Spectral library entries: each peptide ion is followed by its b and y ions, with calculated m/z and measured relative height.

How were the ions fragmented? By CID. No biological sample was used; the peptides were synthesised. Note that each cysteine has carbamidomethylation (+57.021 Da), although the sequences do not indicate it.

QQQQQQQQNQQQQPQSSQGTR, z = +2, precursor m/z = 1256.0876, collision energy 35
(860.42 999) [y8],
(988.48 220) [y9],
(635.31 150) [y6],
(999.97 100) [y17^2],
(1128.03 90) [y19^2],
(1116.54 80) [y10],
(1064.00 70) [y18^2],
(1486.70 70) [y13],
(548.28 50) [y5],
(1372.66 50) [y12],
(1614.76 50) [y14],
(461.25 30) [y4],
(1244.60 30) [y11],
(1742.82 30) [y15],
(769.36 20) [b6],
(935.94 20) [y16^2],
(1870.88 20) [y16]

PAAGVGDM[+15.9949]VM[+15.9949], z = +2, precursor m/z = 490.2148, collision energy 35
(814.38 999) [b9],
(396.22 699) [b5],
(584.21 699) [y5],
(166.05 480) [y1],
(715.31 220) [b8],
(265.12 210) [y2],
(412.16 180) [y3],
(568.27 180) [b7],
(740.30 160) [y7],
(240.13 140) [b3],
(527.18 120) [y4],
(453.25 110) [b6],
(297.16 90) [b4],
(683.27 90) [y6],
(169.10 40) [b2],
(811.33 40) [y8]

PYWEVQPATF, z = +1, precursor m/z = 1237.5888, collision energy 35
(803.37 999) [b6],
(1072.51 360) [b9],
(576.25 210) [b4],
(675.31 200) [b5],
(971.46 130) [b8],
(563.28 80) [y5],
(447.20 50) [b3],
(435.22 30) [y4],
(900.43 30) [b7],
(977.47 30) [y8],
(662.35 20) [y6],
(791.39 10) [y7]

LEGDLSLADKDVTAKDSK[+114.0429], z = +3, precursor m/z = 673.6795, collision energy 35
(888.95 999) [y16^2],
(953.47 150) [y17^2],
(763.39 140) [y6],
(746.39 130) [y13^2],
(879.94 120) [b17^2],
(662.35 100) [y5],
(802.93 90) [y14^2],
(243.13 60) [b2],
(714.86 60) [b14^2],
(860.44 60) [y15^2],
(646.33 50) [y11^2],
(836.43 50) [b16^2],
(579.29 40) [b11^2],
(591.31 40) [y4],
(615.30 40) [b6],
(628.82 40) [b12^2],
(348.19 30) [y2],
(702.87 30) [y12^2],
(261.16 20) [y1],
(382.20 20) [y6^2],
(415.18 20) [b4],
(528.27 20) [b5],
(553.30 20) [y9^2],
(610.81 20) [y10^2],
(728.38 20) [b7],
(862.46 20) [y7],
(1157.57 20) [b11],
(431.74 10) [y7^2],
(463.21 10) [y3],
(778.91 10) [b15^2],
(1256.64 10) [b12]